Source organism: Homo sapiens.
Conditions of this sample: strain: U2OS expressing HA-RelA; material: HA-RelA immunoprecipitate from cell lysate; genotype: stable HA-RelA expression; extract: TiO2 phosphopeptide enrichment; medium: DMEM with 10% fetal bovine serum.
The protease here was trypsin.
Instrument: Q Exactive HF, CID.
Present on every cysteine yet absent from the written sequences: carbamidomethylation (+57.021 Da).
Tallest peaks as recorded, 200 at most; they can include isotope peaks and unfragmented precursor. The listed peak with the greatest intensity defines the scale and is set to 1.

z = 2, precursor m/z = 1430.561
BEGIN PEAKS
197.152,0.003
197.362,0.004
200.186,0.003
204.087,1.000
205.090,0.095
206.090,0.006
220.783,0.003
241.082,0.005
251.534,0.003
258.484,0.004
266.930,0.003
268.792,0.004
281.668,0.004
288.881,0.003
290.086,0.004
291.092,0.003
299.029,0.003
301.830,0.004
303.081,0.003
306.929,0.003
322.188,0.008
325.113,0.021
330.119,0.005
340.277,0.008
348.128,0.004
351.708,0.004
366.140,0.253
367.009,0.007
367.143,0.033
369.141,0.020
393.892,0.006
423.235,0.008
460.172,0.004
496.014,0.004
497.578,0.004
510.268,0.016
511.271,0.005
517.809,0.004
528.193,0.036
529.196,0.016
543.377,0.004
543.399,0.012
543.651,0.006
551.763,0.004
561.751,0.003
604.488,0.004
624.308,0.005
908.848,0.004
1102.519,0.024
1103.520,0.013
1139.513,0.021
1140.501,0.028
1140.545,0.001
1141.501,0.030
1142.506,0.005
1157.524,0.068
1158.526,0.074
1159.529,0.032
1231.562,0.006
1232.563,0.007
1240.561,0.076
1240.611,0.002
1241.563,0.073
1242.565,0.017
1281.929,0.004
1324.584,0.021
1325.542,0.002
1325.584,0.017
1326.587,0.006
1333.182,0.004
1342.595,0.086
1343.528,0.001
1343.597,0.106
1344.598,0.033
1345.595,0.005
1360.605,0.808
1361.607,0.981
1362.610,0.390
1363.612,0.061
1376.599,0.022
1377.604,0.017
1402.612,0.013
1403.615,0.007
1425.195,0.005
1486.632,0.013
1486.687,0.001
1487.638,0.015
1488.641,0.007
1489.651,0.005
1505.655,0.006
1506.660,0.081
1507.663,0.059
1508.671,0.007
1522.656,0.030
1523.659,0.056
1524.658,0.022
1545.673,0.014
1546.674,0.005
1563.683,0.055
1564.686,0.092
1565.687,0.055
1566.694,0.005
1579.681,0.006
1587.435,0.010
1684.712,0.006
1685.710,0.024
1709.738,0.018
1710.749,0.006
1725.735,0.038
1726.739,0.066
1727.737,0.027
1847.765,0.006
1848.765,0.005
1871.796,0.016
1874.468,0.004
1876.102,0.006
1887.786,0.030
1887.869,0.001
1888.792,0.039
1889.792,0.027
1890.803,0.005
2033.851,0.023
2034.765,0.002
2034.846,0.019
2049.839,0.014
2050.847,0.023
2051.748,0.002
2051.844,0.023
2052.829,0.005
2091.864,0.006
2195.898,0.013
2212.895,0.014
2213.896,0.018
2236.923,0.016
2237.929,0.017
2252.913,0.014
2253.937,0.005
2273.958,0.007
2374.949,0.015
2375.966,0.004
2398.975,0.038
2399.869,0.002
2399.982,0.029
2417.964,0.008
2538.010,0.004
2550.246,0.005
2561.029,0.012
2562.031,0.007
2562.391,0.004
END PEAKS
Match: unassigned
Neutral mass: 2859.107 Da